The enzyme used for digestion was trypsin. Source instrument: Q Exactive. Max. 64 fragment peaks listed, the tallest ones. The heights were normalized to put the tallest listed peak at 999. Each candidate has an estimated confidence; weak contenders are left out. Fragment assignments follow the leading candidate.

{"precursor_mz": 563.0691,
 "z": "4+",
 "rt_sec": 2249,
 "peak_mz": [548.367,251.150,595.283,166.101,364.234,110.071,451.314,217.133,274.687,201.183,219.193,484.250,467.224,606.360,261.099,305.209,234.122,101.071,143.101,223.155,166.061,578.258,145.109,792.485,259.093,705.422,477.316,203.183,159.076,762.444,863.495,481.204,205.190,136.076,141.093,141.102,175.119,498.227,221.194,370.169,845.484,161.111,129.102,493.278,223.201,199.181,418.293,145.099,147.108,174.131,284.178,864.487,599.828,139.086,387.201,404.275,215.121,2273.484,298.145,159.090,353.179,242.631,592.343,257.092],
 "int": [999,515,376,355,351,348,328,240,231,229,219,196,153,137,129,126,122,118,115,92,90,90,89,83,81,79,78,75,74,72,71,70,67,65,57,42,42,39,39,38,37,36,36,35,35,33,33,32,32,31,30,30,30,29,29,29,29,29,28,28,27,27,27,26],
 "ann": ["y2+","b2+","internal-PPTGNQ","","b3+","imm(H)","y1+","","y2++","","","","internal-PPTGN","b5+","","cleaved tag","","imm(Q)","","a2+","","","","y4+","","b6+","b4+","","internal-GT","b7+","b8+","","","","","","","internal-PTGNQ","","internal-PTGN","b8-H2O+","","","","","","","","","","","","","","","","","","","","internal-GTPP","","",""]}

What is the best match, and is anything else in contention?
LHIIEVGTPPTGNQPFPK(itraq8) [confident, 99%]

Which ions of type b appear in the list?
b2, b3, b4, b5, b6, b7 and b8.

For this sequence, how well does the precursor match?
Error -2.2 ppm vs. calculated m/z 563.0703.

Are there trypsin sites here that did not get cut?
Zero.